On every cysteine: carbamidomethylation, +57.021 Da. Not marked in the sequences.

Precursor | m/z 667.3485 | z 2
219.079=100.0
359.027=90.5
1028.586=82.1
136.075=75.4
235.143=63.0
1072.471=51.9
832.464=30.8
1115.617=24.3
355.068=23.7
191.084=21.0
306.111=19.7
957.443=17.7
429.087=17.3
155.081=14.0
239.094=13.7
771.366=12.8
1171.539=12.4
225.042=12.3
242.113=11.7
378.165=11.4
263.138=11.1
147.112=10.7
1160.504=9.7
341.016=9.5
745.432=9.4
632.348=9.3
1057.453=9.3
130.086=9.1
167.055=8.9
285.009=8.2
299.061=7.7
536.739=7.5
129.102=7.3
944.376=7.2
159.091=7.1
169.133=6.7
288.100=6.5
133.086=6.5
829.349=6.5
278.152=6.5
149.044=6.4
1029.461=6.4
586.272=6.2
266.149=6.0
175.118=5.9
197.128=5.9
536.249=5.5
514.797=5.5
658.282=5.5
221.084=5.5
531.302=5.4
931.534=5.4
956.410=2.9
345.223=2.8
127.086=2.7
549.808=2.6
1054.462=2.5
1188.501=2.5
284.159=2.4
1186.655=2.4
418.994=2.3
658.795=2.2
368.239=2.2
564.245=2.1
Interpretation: M[+15.9949]ASPVSITWAVR, 99%
Molecular formula: C59H96N16O17S | Intensity explained: 38% | Organism: Homo sapiens | Precursor neutral mass: 1332.682 Da
Interpreted peaks:
219.079=100.0 b2
359.027=90.5 unassigned
1028.586=82.1 y9
136.075=75.4 unassigned
235.143=63.0 unassigned
1072.471=51.9 unassigned
832.464=30.8 y7
1115.617=24.3 y10
355.068=23.7 unassigned
191.084=21.0 a2
306.111=19.7 b3
957.443=17.7 unassigned
429.087=17.3 unassigned
155.081=14.0 b2-CH4SO
239.094=13.7 unassigned
771.366=12.8 unassigned
1171.539=12.4 unassigned
225.042=12.3 unassigned
242.113=11.7 b3-CH4SO
378.165=11.4 unassigned
263.138=11.1 unassigned
147.112=10.7 unassigned
1160.504=9.7 unassigned
341.016=9.5 unassigned
745.432=9.4 y6
632.348=9.3 y5
1057.453=9.3 unassigned
130.086=9.1 unassigned
167.055=8.9 unassigned
285.009=8.2 unassigned
299.061=7.7 unassigned
536.739=7.5 unassigned
129.102=7.3 unassigned
944.376=7.2 unassigned
159.091=7.1 W immonium
169.133=6.7 unassigned
288.100=6.5 b3-H2O
133.086=6.5 unassigned
829.349=6.5 unassigned
278.152=6.5 unassigned
149.044=6.4 unassigned
1029.461=6.4 unassigned
586.272=6.2 unassigned
266.149=6.0 internal SPV-H2O
175.118=5.9 y1
197.128=5.9 unassigned
536.249=5.5 unassigned
514.797=5.5 y9++
658.282=5.5 unassigned
221.084=5.5 unassigned
531.302=5.4 y4
931.534=5.4 y8
956.410=2.9 unassigned
345.223=2.8 y3
127.086=2.7 unassigned
549.808=2.6 unassigned
1054.462=2.5 unassigned
1188.501=2.5 unassigned
284.159=2.4 internal SPV
1186.655=2.4 y11
418.994=2.3 unassigned
658.795=2.2 unassigned
368.239=2.2 unassigned
564.245=2.1 unassigned

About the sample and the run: The analysed material came from Homo sapiens. Proteolysis: trypsin. The fragmentation method was HCD.